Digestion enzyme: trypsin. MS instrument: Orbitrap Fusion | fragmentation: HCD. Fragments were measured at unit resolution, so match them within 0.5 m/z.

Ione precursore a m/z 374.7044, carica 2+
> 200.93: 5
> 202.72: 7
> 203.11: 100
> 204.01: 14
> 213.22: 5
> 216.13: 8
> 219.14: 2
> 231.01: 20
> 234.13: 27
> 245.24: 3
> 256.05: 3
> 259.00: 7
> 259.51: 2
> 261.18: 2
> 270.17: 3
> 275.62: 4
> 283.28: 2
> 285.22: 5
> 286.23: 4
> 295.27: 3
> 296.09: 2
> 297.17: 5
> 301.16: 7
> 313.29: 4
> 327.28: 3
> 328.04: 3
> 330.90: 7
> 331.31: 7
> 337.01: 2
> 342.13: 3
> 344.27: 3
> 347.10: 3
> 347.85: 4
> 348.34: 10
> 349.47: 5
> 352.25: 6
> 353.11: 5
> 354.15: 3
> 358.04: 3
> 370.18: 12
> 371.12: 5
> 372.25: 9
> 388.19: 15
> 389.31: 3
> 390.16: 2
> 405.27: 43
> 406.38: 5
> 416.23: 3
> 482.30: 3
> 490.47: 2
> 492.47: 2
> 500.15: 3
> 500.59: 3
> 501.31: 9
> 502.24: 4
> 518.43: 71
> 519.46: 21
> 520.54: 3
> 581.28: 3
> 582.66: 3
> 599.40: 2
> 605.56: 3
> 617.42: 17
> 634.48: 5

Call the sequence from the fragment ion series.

Charge 2+ and m/z 374.7044 put the neutral mass of the precursor at 747.394 Da.

Starting from water plus a proton (19.018), the y series reads from the C-terminus:
y2 234.13: +215.11 = a gap that could be K/Q + S, or N + T
y3 348.34: +114.21 = N
y4 405.27: +56.93 = G
y5 518.43: +113.16 = L/I
y6 617.42: +98.99 = V
The gap from the last y ion to the whole peptide (MH+) is 130.98, which corresponds to M

b ladder as read from the N-terminus, with a proton (1.007) as the base:
b2 231.01: +230.00 = a gap that could be D + D, or E + T, or M + V
b3 344.27: +113.26 = L/I

What the steps support is MVLGN[215.11 Da]; they leave the rest open. Read L as L or I.

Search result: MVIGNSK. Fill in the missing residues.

SK weighs 215.127, for the gap of 215.11.
Calculated mass 747.395 Da; observed 747.394 Da.

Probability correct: 95%
Marked peaks: 203.11: a2 or y4²⁺, 213.22: b2-H2O, 216.13: y2-H2O, 231.01: b2, 234.13: y2, 344.27: b3, 348.34: y3, 388.19: y4-NH3, 389.31: y4-NH3 isotope, 405.27: y4, 406.38: y4 isotope, 501.31: y5-NH3, 502.24: y5-NH3 isotope, 518.43: y5, 519.46: y5 isotope, 599.40: y6-H2O, 617.42: y6